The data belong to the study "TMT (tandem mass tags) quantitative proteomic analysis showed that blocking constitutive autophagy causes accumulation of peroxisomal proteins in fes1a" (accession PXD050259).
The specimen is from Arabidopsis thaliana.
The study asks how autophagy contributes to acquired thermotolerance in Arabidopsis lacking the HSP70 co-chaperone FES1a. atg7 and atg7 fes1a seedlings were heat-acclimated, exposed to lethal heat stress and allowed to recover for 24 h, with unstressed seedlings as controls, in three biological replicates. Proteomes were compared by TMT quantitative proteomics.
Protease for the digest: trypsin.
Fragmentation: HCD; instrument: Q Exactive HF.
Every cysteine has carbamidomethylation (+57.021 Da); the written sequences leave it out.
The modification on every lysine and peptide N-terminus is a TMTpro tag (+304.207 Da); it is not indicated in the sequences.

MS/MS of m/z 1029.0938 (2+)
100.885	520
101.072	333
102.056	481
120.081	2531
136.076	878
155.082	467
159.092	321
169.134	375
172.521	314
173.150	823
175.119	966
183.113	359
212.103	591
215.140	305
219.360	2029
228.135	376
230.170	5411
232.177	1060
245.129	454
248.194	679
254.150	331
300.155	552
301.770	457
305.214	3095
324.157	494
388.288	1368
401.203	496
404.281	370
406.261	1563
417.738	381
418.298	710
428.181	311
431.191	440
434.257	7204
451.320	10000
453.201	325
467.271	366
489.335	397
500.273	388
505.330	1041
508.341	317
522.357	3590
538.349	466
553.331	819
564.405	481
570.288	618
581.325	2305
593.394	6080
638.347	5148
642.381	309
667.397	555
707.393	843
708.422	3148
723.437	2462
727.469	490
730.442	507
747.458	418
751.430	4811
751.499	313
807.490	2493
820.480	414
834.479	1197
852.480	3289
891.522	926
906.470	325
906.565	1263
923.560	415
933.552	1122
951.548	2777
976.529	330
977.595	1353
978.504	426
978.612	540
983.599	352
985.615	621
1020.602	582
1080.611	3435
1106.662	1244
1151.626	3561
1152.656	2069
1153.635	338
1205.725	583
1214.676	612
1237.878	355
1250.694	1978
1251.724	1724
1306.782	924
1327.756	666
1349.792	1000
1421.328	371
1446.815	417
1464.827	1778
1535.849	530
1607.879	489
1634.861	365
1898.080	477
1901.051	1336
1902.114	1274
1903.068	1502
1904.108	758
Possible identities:
1) EFGITVEAVVDAAK	0.99
Modifications: only the fixed ones; Precursor error: +1.4 ppm; Share of listed intensity explained: 56%; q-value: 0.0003
Fragment assignments: 451.320 -> y1; 522.357 -> y2; 593.394 -> y3; 708.422 -> y4; 807.490 -> y5; 906.565 -> y6; 977.595 -> y7; 434.257 -> b1; 581.325 -> b2; 638.347 -> b3; 751.430 -> b4; 852.480 -> b5; 951.548 -> b6; 1151.626 -> b8; 1250.694 -> b9; 505.330 -> y2-NH3; 406.261 -> a1; 553.331 -> a2; 723.437 -> a4; 215.140 -> int. IT; 300.155 -> int. VEA; 401.203 -> int. TVEA; 102.056 -> Imm-E; 120.081 -> Imm-F; 305.214 -> whole tag